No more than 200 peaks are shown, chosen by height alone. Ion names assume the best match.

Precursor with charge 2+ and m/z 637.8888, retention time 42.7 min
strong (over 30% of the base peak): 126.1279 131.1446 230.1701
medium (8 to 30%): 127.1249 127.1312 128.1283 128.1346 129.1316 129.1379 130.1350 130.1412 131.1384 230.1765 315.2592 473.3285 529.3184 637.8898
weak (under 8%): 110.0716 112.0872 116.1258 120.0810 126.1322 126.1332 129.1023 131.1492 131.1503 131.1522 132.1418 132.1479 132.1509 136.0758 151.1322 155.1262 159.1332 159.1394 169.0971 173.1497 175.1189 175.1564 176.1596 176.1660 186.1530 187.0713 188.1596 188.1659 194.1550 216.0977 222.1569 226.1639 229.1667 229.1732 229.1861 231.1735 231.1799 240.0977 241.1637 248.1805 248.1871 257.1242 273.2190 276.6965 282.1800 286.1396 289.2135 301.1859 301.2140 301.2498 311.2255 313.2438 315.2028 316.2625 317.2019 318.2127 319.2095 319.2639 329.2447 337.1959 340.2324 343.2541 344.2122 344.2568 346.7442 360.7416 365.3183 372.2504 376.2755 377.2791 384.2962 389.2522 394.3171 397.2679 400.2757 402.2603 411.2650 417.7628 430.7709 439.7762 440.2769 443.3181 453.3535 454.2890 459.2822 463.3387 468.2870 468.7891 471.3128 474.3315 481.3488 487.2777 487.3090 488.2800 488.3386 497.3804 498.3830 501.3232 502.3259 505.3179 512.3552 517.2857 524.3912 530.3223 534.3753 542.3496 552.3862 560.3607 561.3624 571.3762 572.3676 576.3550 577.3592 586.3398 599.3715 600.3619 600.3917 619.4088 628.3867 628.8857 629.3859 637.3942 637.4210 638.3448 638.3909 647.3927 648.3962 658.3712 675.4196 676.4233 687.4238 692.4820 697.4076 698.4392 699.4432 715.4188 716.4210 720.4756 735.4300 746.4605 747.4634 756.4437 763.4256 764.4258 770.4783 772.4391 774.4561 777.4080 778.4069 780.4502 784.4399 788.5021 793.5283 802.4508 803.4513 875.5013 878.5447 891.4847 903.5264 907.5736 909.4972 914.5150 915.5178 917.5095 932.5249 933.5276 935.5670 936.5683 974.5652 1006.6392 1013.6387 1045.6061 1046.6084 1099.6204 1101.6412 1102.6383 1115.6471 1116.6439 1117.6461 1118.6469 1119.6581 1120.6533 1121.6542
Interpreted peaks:
126.1279	reporter ion
126.1322	reporter ion
126.1332	reporter ion
127.1249	reporter ion
127.1312	reporter ion
128.1283	reporter ion
128.1346	reporter ion
129.1316	reporter ion
129.1379	reporter ion
130.1350	reporter ion
130.1412	reporter ion
131.1384	reporter ion
131.1446	reporter ion
131.1492	reporter ion
131.1503	reporter ion
230.1701	intact tag
231.1735	intact tag M+1
286.1396	int. GEV
315.2592	a1
316.2625	a1 M+1
343.2541	b1
344.2568	b1 M+1
376.2755	y1
377.2791	y1 M+1
400.2757	b2
473.3285	y2
474.3315	y2 M+1
501.3232	a3
502.3259	a3 M+1
529.3184	b3
530.3223	b3 M+1
542.3496	y3-18
560.3607	y3
561.3624	y3 M+1
600.3917	a4
628.3867	b4
629.3859	y4-18
637.8898	parent(2+)
638.3909	parent(2+) M+1
647.3927	y4
648.3962	y4 M+1
687.4238	a5
697.4076	b5-18
715.4188	b5
716.4210	b5 M+1
746.4605	y5
747.4634	y5 M+1
774.4561	a6
784.4399	b6-18
802.4508	b6
803.4513	b6 M+1
875.5013	y6
914.5150	y7-18
915.5178	y7-18 M+1
932.5249	y7
933.5276	y7 M+1
Peptide matches:
* [TMT6plex]-IGEVSSPK[TMT6plex] (firm)
Precursor error: -1.3 ppm
Matched intensity: 72%
Bonds covered: 7 of 7
Source protein: Replication factor C subunit 1 (RFC1, P35251)
Organism: Homo sapiens
Measured neutral mass: 1273.763 Da

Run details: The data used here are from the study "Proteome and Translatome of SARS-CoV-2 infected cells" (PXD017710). The sample was prepared from Homo sapiens. Digestion enzyme: trypsin. Data were collected with HCD fragmentation on Q Exactive HF.